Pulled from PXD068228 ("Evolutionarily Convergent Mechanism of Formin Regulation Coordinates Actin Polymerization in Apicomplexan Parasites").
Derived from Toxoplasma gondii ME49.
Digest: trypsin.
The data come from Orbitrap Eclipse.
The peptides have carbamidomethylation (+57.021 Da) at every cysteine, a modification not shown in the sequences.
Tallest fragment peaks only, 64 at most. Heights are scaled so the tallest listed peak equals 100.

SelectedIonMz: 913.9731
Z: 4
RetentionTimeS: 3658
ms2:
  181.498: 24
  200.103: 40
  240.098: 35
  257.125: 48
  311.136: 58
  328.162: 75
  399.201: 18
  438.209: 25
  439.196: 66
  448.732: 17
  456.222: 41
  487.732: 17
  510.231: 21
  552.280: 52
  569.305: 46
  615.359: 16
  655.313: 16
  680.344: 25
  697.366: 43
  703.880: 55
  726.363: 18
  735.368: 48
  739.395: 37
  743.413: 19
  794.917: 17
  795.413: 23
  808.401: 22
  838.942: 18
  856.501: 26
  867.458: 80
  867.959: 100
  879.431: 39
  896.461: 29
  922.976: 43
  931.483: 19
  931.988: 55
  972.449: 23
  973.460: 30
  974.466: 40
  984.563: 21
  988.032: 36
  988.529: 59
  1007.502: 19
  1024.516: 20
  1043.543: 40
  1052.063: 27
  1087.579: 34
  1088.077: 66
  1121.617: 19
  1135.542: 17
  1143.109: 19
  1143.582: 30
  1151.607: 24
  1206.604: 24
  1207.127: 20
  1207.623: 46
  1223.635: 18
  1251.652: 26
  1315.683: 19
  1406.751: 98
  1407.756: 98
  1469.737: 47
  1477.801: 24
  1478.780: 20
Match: QQAQLQQAQQAQQAQLQGAQAPSTHQLQAQLQR, probability 99%
Monoisotopic mass: 3651.8578 Da; Observed mass: 3651.863 Da; Order taken from the database: Q7-A8, Q10-Q12, A19-Q20, P22-T24, A29-R33
Labelled peaks: [(200.103, "internal-QA"), (240.098, "b2-NH3"), (257.125, "b2"), (311.136, "b3-NH3"), (328.162, "b3"), (399.201, "internal-AQQA"), (438.209, "b4-H2O"), (439.196, "b4-NH3"), (456.222, "b4"), (552.280, "b5-NH3"), (569.305, "b5"), (615.359, "y5"), (680.344, "b6-NH3"), (697.366, "b6"), (703.880, "y12(2+)"), (739.395, "y13(2+)"), (743.413, "y6"), (794.917, "y14-NH3(2+)"), (795.413, "y14-NH3(2+) M+1"), (808.401, "b7-NH3"), (838.942, "y15(2+)"), (856.501, "y7"), (867.458, "y16(2+)"), (867.959, "y16(2+) M+1"), (879.431, "b8-NH3"), (896.461, "b8"), (922.976, "y17-NH3(2+)"), (931.483, "y17(2+)"), (984.563, "y8"), (988.032, "y18(2+)"), (988.529, "y18(2+) M+1"), (1007.502, "b9-NH3"), (1024.516, "b9"), (1043.543, "y19-NH3(2+)"), (1052.063, "y19(2+)"), (1087.579, "y20(2+)"), (1088.077, "y20(2+) M+1"), (1121.617, "y9"), (1135.542, "b10-NH3"), (1151.607, "y21(2+)"), (1206.604, "b11-NH3"), (1207.127, "y22-NH3(2+)"), (1207.623, "y22-NH3(2+) M+1"), (1406.751, "y12"), (1407.756, "y12 M+1"), (1477.801, "y13"), (1478.780, "y27(2+)")]